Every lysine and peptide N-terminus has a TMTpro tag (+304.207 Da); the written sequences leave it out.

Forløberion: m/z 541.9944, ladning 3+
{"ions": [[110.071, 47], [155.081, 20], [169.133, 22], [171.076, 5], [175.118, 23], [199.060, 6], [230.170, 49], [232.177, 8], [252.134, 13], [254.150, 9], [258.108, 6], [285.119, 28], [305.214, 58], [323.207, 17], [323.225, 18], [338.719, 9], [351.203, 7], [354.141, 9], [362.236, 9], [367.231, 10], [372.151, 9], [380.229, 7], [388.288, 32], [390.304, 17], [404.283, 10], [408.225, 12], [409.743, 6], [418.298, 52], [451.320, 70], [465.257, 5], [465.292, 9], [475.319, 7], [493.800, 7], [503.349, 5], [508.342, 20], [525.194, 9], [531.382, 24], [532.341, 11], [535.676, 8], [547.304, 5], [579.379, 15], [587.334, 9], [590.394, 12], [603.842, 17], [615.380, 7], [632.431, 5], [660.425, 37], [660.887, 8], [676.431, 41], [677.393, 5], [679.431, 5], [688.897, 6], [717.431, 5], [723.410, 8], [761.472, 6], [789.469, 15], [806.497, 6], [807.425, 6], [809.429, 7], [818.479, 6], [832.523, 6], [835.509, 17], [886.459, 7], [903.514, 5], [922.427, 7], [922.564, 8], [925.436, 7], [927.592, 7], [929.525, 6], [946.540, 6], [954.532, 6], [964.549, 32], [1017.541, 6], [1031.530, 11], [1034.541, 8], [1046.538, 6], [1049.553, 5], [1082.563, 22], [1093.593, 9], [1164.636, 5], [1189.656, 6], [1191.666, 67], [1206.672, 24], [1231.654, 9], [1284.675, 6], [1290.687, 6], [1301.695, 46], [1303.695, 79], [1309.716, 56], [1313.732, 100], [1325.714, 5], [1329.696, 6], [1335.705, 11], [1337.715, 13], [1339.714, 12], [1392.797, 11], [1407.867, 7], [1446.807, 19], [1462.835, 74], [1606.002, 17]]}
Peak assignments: 305.21 is intact tag; 390.30 is a1+; 409.74 is y4-NH3++; 418.30 is b1+; 451.32 is y1+; 531.38 is b2+; 547.30 is y6++; 587.33 is b7++; 590.39 is y2-NH3+; 603.84 is y7++; 632.43 is a3+; 660.43 is b3+; 761.47 is a4+; 789.47 is b4+; 818.48 is y4-NH3+; 835.51 is y4+; 903.51 is b5+; 946.54 is y5-H2O+; 964.55 is y5+; 1093.59 is y6+; 1189.66 is y7-NH3+; 1206.67 is y7+
Putative peptide: ILEENNRK
Certainty: very high
Modifications: only the fixed ones | Elemental formula: C58[13C]14H124N16[15N]4O21 | Monoisotopic mass: 1622.9601 Da | Precursor error: +0.8 ppm | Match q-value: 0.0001 | Neutral mass: 1622.961 Da | Residues the ladder does not order: N6-R7

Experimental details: organism=Mus musculus. Sample details: strain: C57BL/6J; genotype: wild type; mixed in run: ages 6, 15, 24 and 30 months. The peptides come from proteins digested with trypsin. Mass spectrometer: Orbitrap Fusion Lumos.